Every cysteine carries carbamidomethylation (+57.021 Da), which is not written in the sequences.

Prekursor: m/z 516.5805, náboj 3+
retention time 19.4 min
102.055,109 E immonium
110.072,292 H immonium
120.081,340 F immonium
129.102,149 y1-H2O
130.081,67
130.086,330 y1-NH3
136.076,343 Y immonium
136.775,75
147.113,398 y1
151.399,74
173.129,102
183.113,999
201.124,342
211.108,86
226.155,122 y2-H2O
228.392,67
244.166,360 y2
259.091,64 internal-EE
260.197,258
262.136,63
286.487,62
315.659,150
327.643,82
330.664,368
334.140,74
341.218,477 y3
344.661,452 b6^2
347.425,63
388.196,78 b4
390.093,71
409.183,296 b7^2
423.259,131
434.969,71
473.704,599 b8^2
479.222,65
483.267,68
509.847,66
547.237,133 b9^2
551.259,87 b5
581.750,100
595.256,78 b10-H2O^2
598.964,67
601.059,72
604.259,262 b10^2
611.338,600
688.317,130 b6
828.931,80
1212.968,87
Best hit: SGRSYHEEFNPPK (99%)
Mods: none
Formula: C68H98N20O22
Theoretical neutral mass: 1546.7165 Da
Mass error: +2.1 ppm
Bonds covered: 9 of 12
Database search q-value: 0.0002
Source protein: Adenylate kinase 2, mitochondrial (Ak2, Q9WTP6)
Location: 148-160
Taxon: Mus musculus

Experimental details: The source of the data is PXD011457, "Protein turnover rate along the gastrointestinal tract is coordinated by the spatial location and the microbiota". The sample under study is from Mus musculus. The sample was digested using trypsin. Fragmentation: HCD.